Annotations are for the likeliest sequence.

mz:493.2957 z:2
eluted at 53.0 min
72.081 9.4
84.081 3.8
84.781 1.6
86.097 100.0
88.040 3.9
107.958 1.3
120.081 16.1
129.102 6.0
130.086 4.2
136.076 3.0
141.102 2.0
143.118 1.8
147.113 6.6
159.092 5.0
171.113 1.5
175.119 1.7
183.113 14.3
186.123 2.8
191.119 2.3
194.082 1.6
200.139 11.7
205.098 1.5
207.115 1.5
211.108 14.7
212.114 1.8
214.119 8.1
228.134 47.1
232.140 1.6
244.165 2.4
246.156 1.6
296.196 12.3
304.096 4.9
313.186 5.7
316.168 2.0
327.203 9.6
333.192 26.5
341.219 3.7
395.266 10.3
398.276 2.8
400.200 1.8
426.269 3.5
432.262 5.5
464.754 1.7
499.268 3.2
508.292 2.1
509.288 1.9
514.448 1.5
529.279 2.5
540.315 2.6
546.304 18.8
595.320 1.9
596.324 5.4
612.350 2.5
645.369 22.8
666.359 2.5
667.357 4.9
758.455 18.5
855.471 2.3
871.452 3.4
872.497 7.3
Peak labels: 86.097 (Imm-L/I), 228.134 (b2), 333.192 (y2), 645.369 (y5), 546.304 (y4), 758.455 (y6), 211.108 (b2-NH3), 200.139 (a2), 327.203 (NIV internal), 72.081 (Imm-V), 214.119 (VN internal), 872.497 (y7), 147.113 (y1), 129.102 (y1-H2O), 313.186 (VNV internal), 432.262 (y3), 159.092 (Imm-W), 130.086 (y1-NH3), 84.081 (Imm-K-NH3), 341.219 (b3), 426.269 (IVNV internal), 499.268 (VNVW internal), 186.123 (VN-CO internal), 529.279 (y4-NH3), 855.471 (y7-NH3), 316.168 (y2-NH3), 400.200 (NVW internal)
Candidate sequences:
1. LNIVNVWK 70%
2. INIVNVWK 25%
Precursor neutral mass: 984.577 Da

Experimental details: This sample is of Maribacter sp. MAR_2009_72 origin. The sample: strain: MAR_2009_72 (DSM 29384); material: cells; medium: HaHa_100V with 0.3 g/L casamino acids; treatment: galactose; dose: 2 g/L; time: harvest at OD600 0.25. For digestion, trypsin was used. Mass spectrometer: Q Exactive HF. Fragmentation method: HCD.